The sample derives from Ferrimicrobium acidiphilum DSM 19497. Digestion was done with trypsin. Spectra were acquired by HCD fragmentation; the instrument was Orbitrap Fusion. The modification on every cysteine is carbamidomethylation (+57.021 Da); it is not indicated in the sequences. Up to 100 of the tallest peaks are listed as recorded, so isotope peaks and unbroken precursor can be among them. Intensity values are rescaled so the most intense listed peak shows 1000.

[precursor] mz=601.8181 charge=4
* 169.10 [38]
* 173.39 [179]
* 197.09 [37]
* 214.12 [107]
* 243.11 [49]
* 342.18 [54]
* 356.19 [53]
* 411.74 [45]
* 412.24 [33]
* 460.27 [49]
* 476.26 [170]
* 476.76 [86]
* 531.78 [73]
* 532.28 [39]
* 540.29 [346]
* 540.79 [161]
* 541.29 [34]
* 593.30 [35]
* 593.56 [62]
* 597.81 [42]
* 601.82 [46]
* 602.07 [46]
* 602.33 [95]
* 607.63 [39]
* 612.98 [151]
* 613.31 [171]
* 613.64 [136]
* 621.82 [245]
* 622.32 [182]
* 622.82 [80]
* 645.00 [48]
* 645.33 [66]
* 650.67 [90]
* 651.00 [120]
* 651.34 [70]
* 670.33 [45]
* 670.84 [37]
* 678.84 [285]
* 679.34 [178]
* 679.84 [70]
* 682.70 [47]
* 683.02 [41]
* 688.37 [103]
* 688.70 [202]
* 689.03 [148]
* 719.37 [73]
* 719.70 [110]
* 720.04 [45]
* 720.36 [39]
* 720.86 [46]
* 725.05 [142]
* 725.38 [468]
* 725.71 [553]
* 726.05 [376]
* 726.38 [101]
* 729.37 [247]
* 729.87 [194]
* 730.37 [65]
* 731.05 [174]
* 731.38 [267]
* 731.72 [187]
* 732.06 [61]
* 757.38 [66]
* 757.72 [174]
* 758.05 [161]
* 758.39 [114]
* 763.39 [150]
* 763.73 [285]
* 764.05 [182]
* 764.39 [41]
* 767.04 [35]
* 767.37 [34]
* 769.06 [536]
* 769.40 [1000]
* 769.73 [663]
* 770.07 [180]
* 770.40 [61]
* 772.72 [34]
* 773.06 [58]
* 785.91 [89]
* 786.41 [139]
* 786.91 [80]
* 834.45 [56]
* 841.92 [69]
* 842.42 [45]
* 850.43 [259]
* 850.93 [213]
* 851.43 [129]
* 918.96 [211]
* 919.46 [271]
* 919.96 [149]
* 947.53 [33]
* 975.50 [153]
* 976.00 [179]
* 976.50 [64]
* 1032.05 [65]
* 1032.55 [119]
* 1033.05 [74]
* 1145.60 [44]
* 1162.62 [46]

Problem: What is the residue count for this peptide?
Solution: The peptide has 20 residues.

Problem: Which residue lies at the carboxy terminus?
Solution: That is arginine (R).

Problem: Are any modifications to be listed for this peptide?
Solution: No modifications to list.

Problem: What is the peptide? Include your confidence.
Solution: VNQLLHELTNYQESLGHRPR, secure, 99%

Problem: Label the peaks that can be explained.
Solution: 197.09 -> b2-NH3 | 214.12 -> b2 | 243.11 -> internal NQ | 342.18 -> b3 | 356.19 -> internal NQL | 411.74 -> y7++ | 412.24 -> y7++ isotope | 476.26 -> y8++ | 476.76 -> y8++ isotope | 531.78 -> y9-NH3++ | 532.28 -> y9-NH3++ isotope | 540.29 -> y9++ | 540.79 -> y9++ isotope | 541.29 -> y9++ 2nd isotope | 601.82 -> parent++++ | 602.07 -> parent++++ isotope | 612.98 -> y15+++ | 613.31 -> y15+++ isotope | 613.64 -> y15+++ 2nd isotope | 621.82 -> y10++ | 622.32 -> y10++ isotope | 622.82 -> y10++ 2nd isotope | 650.67 -> y16+++ | 651.00 -> y16+++ isotope | 651.34 -> y16+++ 2nd isotope | 670.33 -> y11-NH3++ | 678.84 -> y11++ | 679.34 -> y11++ isotope | 679.84 -> y11++ 2nd isotope | 688.37 -> y17+++ | 688.70 -> y17+++ isotope | 689.03 -> y17+++ 2nd isotope | 720.86 -> y12-NH3++ | 729.37 -> y12++ | 729.87 -> y12++ isotope | 730.37 -> y12++ 2nd isotope | 731.05 -> y18+++ | 731.38 -> y18+++ isotope | 731.72 -> y18+++ 2nd isotope | 732.06 -> y18+++ 3rd isotope | 769.06 -> y19+++ | 769.40 -> y19+++ isotope | 769.73 -> y19+++ 2nd isotope | 770.07 -> y19+++ 3rd isotope | 785.91 -> y13++ | 786.41 -> y13++ isotope | 786.91 -> y13++ 2nd isotope | 834.45 -> b7 | 841.92 -> y14-NH3++ | 842.42 -> y14-NH3++ isotope | 850.43 -> y14++ | 850.93 -> y14++ isotope | 851.43 -> y14++ 2nd isotope | 918.96 -> y15++ | 919.46 -> y15++ isotope | 919.96 -> y15++ 2nd isotope | 947.53 -> b8 | 975.50 -> y16++ | 976.00 -> y16++ isotope | 976.50 -> y16++ 2nd isotope | 1032.05 -> y17++ | 1032.55 -> y17++ isotope | 1033.05 -> y17++ 2nd isotope | 1145.60 -> b10-NH3 | 1162.62 -> b10

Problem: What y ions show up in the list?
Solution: y7, y8, y9, y10, y11, y12, y13, y14, y15, y16, y17, y18 and y19.

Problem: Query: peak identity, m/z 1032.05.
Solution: At m/z 1032.05: y17++, corresponding to the last 17 residues (LLHELTNYQESLGHRPR), charge 2+.

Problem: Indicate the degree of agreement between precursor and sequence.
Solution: Referenced to the computed m/z of 601.8175, the error is +1.1 ppm.

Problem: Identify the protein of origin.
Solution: GTPase Obg (obg, A0A0D8FXR1), residues 258 to 277.